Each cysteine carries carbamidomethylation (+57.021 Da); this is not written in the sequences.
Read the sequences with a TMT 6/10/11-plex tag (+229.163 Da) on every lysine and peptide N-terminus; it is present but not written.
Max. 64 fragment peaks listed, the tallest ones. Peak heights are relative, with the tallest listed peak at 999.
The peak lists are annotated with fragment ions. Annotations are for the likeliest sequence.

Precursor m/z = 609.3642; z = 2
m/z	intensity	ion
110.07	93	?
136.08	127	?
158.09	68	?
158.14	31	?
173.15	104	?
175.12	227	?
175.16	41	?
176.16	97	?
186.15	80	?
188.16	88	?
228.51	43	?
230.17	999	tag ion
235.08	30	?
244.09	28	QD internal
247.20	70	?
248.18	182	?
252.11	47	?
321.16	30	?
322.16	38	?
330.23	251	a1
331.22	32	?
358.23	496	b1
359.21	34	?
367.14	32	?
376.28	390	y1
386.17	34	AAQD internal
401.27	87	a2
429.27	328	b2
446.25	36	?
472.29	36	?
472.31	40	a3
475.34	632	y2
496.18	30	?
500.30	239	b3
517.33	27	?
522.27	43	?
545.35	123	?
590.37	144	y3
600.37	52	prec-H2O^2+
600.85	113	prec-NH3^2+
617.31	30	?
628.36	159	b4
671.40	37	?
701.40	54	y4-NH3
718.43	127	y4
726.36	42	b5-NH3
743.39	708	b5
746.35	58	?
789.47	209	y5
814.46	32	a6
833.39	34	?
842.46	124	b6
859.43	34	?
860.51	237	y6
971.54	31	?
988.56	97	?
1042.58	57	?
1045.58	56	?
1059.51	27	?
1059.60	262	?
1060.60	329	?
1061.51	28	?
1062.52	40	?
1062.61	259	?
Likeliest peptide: QAAQDVK
Assignment confidence: confident, 99%
PTMs: only the fixed ones
Calculated monoisotopic mass: 1216.7181 Da
Mass error: -3.5 ppm
Taxon: Saccharomyces cerevisiae
Specificity: one end was not made by the enzyme
Residues whose order the peaks leave open: none

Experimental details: Source species: Saccharomyces cerevisiae. The digesting enzyme was trypsin. The measurements were made on Q Exactive.